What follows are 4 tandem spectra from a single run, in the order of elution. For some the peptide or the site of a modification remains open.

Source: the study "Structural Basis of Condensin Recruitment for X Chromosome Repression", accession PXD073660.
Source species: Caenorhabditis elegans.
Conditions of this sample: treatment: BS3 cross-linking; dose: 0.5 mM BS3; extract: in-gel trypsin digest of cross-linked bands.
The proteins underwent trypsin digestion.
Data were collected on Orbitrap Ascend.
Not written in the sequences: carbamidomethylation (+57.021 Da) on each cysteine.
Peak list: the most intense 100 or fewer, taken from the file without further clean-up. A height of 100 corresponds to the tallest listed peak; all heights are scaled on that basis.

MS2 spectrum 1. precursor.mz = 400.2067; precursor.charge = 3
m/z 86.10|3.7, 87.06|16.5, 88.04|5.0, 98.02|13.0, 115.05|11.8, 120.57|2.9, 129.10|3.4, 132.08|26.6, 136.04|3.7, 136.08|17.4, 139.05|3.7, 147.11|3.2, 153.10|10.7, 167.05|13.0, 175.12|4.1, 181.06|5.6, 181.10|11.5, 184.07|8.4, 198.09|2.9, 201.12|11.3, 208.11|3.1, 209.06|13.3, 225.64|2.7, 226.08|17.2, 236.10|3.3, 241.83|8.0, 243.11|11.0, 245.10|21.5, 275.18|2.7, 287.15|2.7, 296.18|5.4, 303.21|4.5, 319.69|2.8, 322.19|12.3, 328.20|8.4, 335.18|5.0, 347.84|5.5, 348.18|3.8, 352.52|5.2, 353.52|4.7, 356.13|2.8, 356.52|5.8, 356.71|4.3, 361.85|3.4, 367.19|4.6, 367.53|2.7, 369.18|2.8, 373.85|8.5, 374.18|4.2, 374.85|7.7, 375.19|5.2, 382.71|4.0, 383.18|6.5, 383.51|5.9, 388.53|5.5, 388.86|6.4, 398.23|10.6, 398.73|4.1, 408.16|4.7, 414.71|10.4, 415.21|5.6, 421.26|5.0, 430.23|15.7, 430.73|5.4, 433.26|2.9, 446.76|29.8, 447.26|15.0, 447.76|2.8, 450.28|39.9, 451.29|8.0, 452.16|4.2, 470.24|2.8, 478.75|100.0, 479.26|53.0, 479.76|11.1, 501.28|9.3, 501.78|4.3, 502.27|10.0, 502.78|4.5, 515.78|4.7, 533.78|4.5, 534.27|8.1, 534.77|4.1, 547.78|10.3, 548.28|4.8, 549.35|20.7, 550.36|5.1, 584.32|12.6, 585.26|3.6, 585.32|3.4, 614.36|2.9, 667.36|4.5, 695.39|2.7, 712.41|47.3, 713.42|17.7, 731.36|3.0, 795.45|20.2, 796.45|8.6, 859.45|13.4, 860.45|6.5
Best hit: NQPKINEDP[Oxidation]K 60%; or anything else 40%
Fragment assignments:
86.10  Imm-L/I
87.06  a1
88.04  Imm-D
129.10  y1-H2O
147.11  y1
226.08  b2-NH3
243.11  b2
430.23  y7++
430.73  y7++ isotope
478.75  y8++
479.26  y8++ isotope
479.76  y8++ 2nd isotope
533.78  y9-H2O++
534.27  y9-NH3++
534.77  y9-NH3++ isotope
695.39  b6
731.36  y6
859.45  y7
860.45  y7 isotope

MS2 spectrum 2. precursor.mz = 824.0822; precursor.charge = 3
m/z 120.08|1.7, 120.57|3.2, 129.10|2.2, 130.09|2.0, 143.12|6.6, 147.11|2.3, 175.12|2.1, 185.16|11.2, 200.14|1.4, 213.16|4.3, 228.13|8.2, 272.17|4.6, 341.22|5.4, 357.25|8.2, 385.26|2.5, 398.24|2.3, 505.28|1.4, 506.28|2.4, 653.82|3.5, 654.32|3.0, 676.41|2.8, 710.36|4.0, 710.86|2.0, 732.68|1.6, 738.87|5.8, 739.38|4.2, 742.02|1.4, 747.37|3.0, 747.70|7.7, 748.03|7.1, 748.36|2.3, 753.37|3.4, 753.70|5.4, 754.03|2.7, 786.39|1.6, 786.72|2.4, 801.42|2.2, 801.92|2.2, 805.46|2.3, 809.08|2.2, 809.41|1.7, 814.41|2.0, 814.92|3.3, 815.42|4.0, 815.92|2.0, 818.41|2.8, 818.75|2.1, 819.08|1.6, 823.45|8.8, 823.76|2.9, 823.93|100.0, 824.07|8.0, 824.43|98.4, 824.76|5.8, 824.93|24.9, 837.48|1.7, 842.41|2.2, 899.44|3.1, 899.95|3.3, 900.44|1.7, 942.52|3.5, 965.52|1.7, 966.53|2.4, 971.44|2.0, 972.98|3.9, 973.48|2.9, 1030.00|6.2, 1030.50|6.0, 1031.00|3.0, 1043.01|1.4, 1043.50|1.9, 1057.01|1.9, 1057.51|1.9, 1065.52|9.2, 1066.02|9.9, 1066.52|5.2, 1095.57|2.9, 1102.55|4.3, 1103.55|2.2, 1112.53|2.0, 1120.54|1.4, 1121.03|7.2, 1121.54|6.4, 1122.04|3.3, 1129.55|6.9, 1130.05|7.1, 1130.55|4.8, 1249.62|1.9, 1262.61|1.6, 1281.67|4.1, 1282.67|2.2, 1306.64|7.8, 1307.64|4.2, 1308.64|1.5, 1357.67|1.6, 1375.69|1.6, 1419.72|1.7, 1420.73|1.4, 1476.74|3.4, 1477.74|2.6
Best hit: IVQANFNCK[Glutaryl]SVEEHETLPLK 90%
Precursor mass error: +1.5 ppm
Residues the ladder does not order: C8-K9, S10-V11, H14-L17, P18-L19
Fragment assignments:
120.08  Imm-F
129.10  y1-H2O
130.09  y1-NH3
147.11  y1
185.16  a2
200.14  internal-VQ-CO
213.16  b2
228.13  internal-VQ
341.22  b3
357.25  y3
753.37  y18+++
753.70  y18+++ isotope
754.03  y18+++ 2nd isotope
786.39  y19+++
786.72  y19+++ isotope
818.41  precursor-NH3+++
818.75  precursor-NH3+++ isotope
819.08  precursor-NH3+++ 2nd isotope
837.48  y7
842.41  y13++
899.44  y14++
899.95  y14++ isotope
900.44  y14++ 2nd isotope
966.53  y8
972.98  y15++
973.48  y15++ isotope
1030.00  y16++
1030.50  y16++ isotope
1031.00  y16++ 2nd isotope
1057.01  y17-NH3++
1057.51  y17-NH3++ isotope
1065.52  y17++
1066.02  y17++ isotope
1066.52  y17++ 2nd isotope
1095.57  y9
1120.54  y18-H2O++
1121.03  y18-NH3++
1121.54  y18-NH3++ isotope
1122.04  y18-NH3++ 2nd isotope
1129.55  y18++
1130.05  y18++ isotope
1130.55  y18++ 2nd isotope
1281.67  y11
1282.67  y11 isotope
1357.67  b11-H2O
1375.69  b11

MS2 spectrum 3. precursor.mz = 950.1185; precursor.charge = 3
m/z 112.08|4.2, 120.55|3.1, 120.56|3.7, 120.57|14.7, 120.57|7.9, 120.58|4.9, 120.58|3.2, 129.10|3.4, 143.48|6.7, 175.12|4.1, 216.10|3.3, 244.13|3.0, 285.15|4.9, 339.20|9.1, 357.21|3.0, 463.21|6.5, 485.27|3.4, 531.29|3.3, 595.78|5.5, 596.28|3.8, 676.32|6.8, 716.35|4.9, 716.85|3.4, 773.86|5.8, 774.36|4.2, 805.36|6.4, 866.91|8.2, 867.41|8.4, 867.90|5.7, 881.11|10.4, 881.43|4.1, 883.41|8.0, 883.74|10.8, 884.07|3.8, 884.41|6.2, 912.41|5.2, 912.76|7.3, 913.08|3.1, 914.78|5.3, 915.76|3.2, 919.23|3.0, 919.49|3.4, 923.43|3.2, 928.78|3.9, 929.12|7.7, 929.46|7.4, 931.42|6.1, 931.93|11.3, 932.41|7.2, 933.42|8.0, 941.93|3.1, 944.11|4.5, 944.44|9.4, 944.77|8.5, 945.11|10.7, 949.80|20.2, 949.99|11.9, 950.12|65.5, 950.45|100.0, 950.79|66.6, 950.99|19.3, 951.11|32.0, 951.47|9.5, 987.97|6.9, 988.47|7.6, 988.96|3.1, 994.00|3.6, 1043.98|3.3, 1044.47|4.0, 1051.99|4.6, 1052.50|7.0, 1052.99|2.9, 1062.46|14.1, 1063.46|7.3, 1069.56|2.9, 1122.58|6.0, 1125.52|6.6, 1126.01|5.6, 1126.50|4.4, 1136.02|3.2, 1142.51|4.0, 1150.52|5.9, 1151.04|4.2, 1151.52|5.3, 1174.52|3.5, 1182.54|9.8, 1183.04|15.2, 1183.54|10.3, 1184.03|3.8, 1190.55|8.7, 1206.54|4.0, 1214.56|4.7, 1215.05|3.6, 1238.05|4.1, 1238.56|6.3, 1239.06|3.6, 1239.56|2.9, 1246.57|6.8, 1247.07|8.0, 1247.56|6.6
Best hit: ISK[Formyl]QNM[Oxidation]QLEWDQLKEQENVCQR 90%
Precursor mass error: +2.0 ppm
Residues the ladder does not order: I1-S2, Q12-L13, N18-V19, C20-Q21
Fragment assignments:
175.12  y1
244.13  internal-SK[Formyl]
285.15  internal-K[Formyl]Q
339.20  b3-H2O
357.21  b3
463.21  y3
485.27  b4
595.78  y9++
596.28  y9++ isotope
676.32  y5
716.35  y11++
716.85  y11++ isotope
773.86  y12++
774.36  y12++ isotope
805.36  y6
866.91  y13++
867.41  y13++ isotope
883.41  y20+++
883.74  y20+++ isotope
884.07  y20+++ 2nd isotope
884.41  y20+++ 3rd isotope
928.78  precursor-CH4SO+++
929.12  precursor-CH4SO+++ isotope
929.46  precursor-CH4SO+++ 2nd isotope
931.42  y14++
931.93  y14++ isotope
933.42  y7
944.11  precursor-H2O+++
944.44  precursor-NH3+++
944.77  precursor-NH3+++ isotope
945.11  precursor-NH3+++ 2nd isotope
950.12  precursor+++
950.45  precursor+++ isotope
950.79  precursor+++ 2nd isotope
951.11  precursor+++ 3rd isotope
987.97  y15++
988.47  y15++ isotope
988.96  y15++ 2nd isotope
1044.47  y8-H2O
1051.99  y16++
1062.46  y8
1063.46  y8 isotope
1125.52  y17++
1126.01  y17++ isotope
1126.50  y17++ 2nd isotope
1182.54  y18++
1183.04  y18++ isotope
1183.54  y18++ 2nd isotope
1184.03  y18++ 3rd isotope
1190.55  y9
1238.05  y19-NH3++
1238.56  y19-NH3++ isotope
1239.06  y19-NH3++ 2nd isotope
1239.56  y19-NH3++ 3rd isotope
1246.57  y19++
1247.07  y19++ isotope

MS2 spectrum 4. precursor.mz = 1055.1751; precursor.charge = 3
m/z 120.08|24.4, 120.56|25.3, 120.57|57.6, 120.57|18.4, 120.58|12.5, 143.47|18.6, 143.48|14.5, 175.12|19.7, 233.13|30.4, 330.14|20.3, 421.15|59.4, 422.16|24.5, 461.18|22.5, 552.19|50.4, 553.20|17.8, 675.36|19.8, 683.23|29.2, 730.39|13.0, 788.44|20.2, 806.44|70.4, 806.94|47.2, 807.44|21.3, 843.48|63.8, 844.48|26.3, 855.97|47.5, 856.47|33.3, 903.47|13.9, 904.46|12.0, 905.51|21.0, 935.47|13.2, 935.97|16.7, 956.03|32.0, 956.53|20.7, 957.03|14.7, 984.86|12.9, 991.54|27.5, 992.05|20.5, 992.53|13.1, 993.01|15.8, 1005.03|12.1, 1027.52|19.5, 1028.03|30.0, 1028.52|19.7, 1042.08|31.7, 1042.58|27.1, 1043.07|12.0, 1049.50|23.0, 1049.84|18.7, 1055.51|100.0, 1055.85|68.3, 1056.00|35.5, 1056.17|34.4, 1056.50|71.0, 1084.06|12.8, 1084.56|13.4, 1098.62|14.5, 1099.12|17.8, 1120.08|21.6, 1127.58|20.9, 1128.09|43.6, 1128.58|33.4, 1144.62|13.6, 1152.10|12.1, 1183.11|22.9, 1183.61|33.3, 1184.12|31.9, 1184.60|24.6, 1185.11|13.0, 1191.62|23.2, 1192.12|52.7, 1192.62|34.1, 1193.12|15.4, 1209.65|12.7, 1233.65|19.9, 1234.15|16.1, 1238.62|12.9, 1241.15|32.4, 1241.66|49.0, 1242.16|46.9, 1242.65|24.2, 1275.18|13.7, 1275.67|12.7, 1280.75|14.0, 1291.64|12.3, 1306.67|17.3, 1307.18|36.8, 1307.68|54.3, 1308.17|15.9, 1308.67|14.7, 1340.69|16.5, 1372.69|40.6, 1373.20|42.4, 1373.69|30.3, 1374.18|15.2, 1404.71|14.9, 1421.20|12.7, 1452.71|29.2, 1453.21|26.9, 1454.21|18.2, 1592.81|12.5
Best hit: [Acetyl]-AFCMMVQSLAINVHDLM[Oxidation]LQDITHVYR 90%
Precursor mass error: -2.8 ppm
Residues the ladder does not order: A1-C3, A10-I11, N12-L16, L18-Q19, T22-Y25
Fragment assignments:
120.08  Imm-F
175.12  y1
233.13  a2
421.15  b3
422.16  b3 isotope
552.19  b4
553.20  b4 isotope
675.36  y5
683.23  b5
788.44  y6
903.47  y7
935.47  y15++
935.97  y15++ isotope
1027.52  y17++
1028.03  y17++ isotope
1049.50  precursor-NH3+++
1084.06  y18++
1084.56  y18++ isotope
1127.58  y19++
1128.09  y19++ isotope
1144.62  y9
1183.11  y20-NH3++
1183.61  y20-NH3++ isotope
1191.62  y20++
1192.12  y20++ isotope
1192.62  y20++ 2nd isotope
1193.12  y20++ 3rd isotope
1241.15  y21++
1241.66  y21++ isotope
1242.16  y21++ 2nd isotope
1291.64  y10
1306.67  y22++
1307.18  y22++ isotope
1307.68  y22++ 2nd isotope
1308.17  y22++ 3rd isotope
1592.81  y13-CH4SO